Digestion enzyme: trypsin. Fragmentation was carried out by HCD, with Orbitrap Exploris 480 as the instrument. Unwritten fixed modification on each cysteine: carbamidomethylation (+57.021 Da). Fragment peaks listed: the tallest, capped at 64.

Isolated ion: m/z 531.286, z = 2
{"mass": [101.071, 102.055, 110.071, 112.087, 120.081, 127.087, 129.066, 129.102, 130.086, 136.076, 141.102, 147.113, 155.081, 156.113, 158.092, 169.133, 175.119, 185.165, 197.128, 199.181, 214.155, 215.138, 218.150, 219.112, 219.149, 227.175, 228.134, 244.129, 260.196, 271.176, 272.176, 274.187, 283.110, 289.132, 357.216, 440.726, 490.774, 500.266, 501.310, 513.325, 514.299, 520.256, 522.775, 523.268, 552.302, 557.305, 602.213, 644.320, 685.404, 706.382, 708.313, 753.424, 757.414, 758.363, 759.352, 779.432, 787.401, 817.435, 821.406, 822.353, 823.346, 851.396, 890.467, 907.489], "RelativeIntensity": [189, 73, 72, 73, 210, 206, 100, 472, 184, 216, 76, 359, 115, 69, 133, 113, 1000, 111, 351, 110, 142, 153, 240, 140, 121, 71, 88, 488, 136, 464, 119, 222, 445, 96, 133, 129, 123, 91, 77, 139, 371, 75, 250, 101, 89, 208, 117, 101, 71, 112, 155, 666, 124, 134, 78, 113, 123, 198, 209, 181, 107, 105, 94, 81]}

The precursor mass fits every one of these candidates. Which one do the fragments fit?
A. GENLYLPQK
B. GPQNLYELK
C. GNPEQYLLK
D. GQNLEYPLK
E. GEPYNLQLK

Candidate B.

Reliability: near certain
Annotated peaks: 101.071 Imm-Q | 102.055 Imm-E | 127.087 a2 | 129.102 y1-H2O | 130.086 y1-NH3 | 136.076 Imm-Y | 147.113 y1 | 155.081 b2 | 260.196 y2 | 522.775 parent-NH3^2 | 552.302 y4 | 779.432 y6 | 890.467 y7-NH3 | 907.489 y7